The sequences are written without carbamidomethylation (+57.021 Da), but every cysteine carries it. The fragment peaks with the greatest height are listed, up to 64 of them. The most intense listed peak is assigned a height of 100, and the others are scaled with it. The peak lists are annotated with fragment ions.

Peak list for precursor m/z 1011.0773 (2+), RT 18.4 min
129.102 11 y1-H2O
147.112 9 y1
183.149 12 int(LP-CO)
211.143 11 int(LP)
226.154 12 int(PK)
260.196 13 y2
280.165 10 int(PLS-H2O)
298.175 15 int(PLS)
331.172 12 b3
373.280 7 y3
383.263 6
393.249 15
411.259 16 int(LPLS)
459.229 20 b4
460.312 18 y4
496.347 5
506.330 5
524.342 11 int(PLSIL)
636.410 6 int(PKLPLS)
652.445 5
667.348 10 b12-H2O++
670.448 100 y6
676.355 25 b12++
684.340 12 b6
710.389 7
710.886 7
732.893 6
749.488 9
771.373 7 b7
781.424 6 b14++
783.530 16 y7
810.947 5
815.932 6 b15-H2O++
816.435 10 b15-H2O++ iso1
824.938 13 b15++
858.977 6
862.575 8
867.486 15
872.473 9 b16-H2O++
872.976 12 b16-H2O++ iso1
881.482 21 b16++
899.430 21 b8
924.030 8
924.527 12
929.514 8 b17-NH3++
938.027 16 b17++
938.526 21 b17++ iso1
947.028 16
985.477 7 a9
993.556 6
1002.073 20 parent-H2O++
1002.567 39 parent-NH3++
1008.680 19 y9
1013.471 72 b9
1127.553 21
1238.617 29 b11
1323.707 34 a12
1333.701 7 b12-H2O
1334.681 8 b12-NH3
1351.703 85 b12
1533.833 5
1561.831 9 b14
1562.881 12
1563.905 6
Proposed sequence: SSRQPQSQNPKLPLSILK (very high, 99%)
Chemical formula: C88H153N27O27
Theoretical neutral mass: 2020.1429 Da
Intensity explained: 81%
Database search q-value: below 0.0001
Neutral mass: 2020.140 Da
Order not shown by the fragments: S1-R3, P5-Q6, P10-K11, P13-L14

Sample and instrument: Digestion of the proteins employed trypsin. The data come from Orbitrap Exploris 480.